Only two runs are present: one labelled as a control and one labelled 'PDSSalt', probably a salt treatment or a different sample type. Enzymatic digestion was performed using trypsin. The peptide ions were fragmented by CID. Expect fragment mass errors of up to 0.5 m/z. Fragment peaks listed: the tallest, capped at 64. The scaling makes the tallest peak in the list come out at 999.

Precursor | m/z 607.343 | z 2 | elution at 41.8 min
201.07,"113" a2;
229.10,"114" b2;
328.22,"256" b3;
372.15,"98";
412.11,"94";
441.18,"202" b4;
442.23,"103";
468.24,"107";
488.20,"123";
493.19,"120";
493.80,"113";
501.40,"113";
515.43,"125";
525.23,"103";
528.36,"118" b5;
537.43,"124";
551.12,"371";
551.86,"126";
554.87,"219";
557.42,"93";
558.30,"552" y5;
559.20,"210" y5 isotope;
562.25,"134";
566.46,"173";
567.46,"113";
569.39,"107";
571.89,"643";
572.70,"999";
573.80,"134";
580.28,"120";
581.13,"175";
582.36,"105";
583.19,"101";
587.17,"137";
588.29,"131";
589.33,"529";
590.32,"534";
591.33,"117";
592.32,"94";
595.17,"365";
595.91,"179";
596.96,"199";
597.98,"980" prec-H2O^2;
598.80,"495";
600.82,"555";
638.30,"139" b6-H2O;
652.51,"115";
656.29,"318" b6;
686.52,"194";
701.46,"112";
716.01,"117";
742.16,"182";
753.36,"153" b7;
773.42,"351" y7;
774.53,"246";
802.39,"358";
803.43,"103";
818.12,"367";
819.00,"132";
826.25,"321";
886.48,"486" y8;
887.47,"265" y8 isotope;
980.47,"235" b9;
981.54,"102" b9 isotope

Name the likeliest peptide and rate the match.
#1 DLVLSQPVQSK (near certain, 99%)